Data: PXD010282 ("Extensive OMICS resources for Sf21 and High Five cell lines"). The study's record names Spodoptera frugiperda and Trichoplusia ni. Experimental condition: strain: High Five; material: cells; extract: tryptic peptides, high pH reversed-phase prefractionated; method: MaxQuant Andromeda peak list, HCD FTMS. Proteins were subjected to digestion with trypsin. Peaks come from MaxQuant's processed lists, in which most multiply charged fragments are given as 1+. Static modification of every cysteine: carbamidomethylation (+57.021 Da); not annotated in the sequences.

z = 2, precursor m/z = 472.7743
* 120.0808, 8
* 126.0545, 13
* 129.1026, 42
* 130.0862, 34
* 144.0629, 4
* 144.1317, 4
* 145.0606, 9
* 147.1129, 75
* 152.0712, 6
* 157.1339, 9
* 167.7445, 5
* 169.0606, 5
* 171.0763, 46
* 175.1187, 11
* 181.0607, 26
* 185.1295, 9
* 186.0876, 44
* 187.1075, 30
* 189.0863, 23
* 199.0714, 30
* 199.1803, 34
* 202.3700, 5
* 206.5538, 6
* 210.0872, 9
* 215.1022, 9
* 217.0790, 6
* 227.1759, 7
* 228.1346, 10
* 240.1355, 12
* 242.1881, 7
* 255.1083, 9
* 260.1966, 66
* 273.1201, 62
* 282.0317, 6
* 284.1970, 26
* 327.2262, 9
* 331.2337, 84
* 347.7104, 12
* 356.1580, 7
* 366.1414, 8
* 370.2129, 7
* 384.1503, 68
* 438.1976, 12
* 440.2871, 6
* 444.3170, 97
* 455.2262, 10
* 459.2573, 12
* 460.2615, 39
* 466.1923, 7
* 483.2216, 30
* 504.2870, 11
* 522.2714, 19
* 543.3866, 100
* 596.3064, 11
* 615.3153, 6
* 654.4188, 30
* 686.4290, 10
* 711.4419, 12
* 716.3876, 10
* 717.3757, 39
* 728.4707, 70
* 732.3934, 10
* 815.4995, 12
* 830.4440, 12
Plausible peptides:
#1 ESGQVLAIK (prob. 0.99)
Modifications: none | Formula: C41H73N11O14 | Theoretical neutral mass: 943.5338 Da | Precursor mass error: +0.2 ppm | Explained intensity: 66% | Bonds covered: 7 of 8 | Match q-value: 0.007 | Measured neutral mass: 943.534 Da
Peak identities: 543.39 -> y5+, 444.32 -> y4+, 331.23 -> y3+, 147.11 -> y1+, 728.47 -> y7+, 384.15 -> b4-H2O+, 260.20 -> y2+, 273.12 -> int. SGQ, 186.09 -> int. GQ, 129.10 -> y1-H2O+, 130.09 -> y1-NH3+, 654.42 -> y6-NH3+, 199.07 -> b2-H2O+, 483.22 -> b5-H2O+, 284.20 -> int. VLA, 189.09 -> a2+, 711.44 -> y7-NH3+, 815.50 -> y8+, 596.31 -> b6-H2O+, 228.13 -> int. QV, 145.06 -> int. SG, 185.13 -> int. LA, 255.11 -> int. SGQ-H2O, 157.13 -> int. LA-CO, 242.19 -> y2-H2O+, 217.08 -> b2+